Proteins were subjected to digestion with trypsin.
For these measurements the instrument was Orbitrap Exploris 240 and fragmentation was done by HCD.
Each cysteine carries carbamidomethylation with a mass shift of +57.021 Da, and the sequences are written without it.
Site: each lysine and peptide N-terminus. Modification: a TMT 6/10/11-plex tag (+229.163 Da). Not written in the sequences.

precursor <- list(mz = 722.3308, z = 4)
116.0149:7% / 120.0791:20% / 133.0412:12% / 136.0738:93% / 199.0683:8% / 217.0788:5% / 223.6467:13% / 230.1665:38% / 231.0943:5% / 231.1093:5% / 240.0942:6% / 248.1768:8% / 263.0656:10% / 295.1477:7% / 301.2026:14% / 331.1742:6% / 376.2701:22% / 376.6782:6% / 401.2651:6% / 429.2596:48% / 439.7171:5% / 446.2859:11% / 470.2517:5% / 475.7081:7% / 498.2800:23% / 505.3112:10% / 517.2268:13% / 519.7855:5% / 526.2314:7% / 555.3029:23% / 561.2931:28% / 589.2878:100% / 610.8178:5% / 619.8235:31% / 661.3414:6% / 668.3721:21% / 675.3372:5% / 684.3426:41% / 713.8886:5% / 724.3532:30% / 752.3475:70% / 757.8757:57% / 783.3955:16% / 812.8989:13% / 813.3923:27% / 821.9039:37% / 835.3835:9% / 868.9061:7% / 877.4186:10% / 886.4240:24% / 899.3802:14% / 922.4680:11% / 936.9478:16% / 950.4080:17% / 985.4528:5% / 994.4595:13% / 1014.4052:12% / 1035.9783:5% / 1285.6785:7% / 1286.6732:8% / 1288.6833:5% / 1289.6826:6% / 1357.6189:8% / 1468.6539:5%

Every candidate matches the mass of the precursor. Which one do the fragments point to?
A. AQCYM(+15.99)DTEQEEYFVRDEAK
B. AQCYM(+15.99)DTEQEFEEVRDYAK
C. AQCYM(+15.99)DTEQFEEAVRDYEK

C. Match counts for b and y ions: 12 for A, 14 for B and 20 for C.

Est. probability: 0.99
Labelled peaks:
m/z 589.2878: b_3+
m/z 136.0738: immonium Y
m/z 752.3475: b_4+
m/z 757.8757: y_10++
m/z 429.2596: b_2+
m/z 684.3426: y_9++
m/z 230.1665: tag ion
m/z 821.9039: y_11++
m/z 619.8235: y_8++
m/z 724.3532: a_4+
m/z 561.2931: a_3+
m/z 813.3923: y_11-NH3++
m/z 886.4240: y_12++
m/z 555.3029: y_7++
m/z 376.2701: y_1+
m/z 668.3721: y_3+
m/z 120.0791: immonium F
m/z 950.4080: b_6-CH4SO+
m/z 783.3955: y_4+
m/z 936.9478: y_13++
m/z 899.3802: b_5+
m/z 301.2026: b_1+
m/z 994.4595: y_14++
m/z 812.8989: y_11-H2O++
m/z 1014.4052: b_6+
m/z 133.0412: immonium C(cam)
m/z 922.4680: y_5-NH3+
m/z 877.4186: y_12-H2O++
m/z 263.0656: int(M(+15.99)D)
m/z 505.3112: y_2+
m/z 835.3835: b_5-CH4SO+
m/z 199.0683: int(DT-H2O)
m/z 401.2651: a_2+
m/z 519.7855: y_6++
m/z 217.0788: int(DT)
m/z 675.3372: y_9-H2O++
m/z 610.8178: y_8-H2O++
m/z 985.4528: y_14-H2O++
m/z 231.0943: int(TE)
m/z 470.2517: y_5++